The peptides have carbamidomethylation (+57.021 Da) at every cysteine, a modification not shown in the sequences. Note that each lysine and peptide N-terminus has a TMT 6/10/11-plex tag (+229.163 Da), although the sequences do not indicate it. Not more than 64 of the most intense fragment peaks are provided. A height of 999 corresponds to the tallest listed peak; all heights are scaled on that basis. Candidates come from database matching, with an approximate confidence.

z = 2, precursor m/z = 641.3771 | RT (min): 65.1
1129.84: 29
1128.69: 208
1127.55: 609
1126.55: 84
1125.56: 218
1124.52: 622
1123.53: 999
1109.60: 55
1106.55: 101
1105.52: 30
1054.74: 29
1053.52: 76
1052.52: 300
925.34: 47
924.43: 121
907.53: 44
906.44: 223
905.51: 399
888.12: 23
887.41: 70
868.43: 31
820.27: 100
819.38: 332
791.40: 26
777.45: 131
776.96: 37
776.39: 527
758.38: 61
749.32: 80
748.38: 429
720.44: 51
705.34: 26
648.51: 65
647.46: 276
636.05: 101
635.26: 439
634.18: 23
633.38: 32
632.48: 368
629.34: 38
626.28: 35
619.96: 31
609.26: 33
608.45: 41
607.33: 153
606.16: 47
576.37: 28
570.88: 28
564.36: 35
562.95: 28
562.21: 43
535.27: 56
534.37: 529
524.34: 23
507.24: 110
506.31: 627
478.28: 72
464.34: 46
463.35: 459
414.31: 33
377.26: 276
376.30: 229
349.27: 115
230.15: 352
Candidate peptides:
1. FEELASK: 0.99
Modifications: only the fixed ones
Formula: C53[13C]8H98N10[15N]2O17
Monoisotopic mass: 1280.7382 Da
Error: +1.1 ppm
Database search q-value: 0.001
Observed mass: 1280.740 Da
Residues the ladder does not order: none
Peak identities: a1 = 349.27, y1 = 376.30, b1 = 377.26, y2 = 463.35, y2 isotope = 464.34, a2 = 478.28, b2 = 506.31, b2 isotope = 507.24, y3 = 534.37, y3 isotope = 535.27, a3 = 607.33, y4-H2O = 629.34, precursor-H2O++ = 632.48, b3 = 635.26, y4 = 647.46, y4 isotope = 648.51, a4 = 720.44, b4 = 748.38, b4 isotope = 749.32, y5-H2O = 758.38, y5 = 776.39, b5 = 819.38, b5 isotope = 820.27, y6 = 905.51

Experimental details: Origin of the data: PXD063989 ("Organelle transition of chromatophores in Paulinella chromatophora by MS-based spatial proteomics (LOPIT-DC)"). Organism of origin: Paulinella chromatophora. Digestion enzyme: trypsin. Spectra from Orbitrap Fusion Lumos, fragmentation method CID. Expect fragment mass errors of up to 0.5 m/z.